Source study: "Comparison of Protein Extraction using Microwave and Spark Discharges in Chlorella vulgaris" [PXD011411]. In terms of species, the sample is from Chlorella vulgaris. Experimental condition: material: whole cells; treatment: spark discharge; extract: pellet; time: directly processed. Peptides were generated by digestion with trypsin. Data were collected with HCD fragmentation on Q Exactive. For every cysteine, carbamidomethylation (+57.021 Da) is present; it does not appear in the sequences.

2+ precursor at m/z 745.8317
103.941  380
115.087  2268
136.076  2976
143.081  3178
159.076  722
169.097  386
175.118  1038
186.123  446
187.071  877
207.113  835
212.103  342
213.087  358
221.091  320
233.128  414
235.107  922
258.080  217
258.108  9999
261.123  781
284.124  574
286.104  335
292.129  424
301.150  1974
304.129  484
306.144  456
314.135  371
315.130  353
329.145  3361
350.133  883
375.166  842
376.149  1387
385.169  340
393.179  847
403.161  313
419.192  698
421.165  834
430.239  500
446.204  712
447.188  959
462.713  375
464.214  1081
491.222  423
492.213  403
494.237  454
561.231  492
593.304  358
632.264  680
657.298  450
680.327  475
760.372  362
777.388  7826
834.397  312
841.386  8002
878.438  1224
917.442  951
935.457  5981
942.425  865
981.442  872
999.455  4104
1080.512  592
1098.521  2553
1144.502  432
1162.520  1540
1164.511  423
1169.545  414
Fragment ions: {"115.09": "a2", "136.08": "Imm-Y", "143.08": "b2", "159.08": "GT internal", "175.12": "y1", "187.07": "AD internal", "207.11": "AY-CO internal", "221.09": "YG internal", "235.11": "AY internal", "258.11": "b3", "292.13": "AYG internal", "301.15": "a4", "329.15": "b4", "350.13": "DAY internal", "393.18": "AYGT internal", "419.19": "YGTP internal", "430.24": "y4-CH4SO", "462.71": "y8-H2O^2", "464.21": "a5", "491.22": "y9-H2O^2", "492.21": "b5", "494.24": "y4", "593.30": "y5-CH4SO", "632.26": "b7-H2O", "657.30": "y5", "777.39": "y7-CH4SO", "841.39": "y7", "878.44": "y8-CH4SO", "935.46": "y9-CH4SO", "942.43": "y8", "981.44": "y9-H2O", "999.46": "y9", "1098.52": "y10-CH4SO", "1144.50": "y10-H2O", "1162.52": "y10"}
Proposed peptide: AADAYGTPSYTAM[Oxidation]R
Reliability: high, 99%
Modifications: oxidation on M13 | Protein: Starch synthase, chloroplastic/amyloplastic (D9Q98_001920, A0A9D4TWM7) | Protein's organism: Chlorella vulgaris | Precursor neutral mass: 1489.649 Da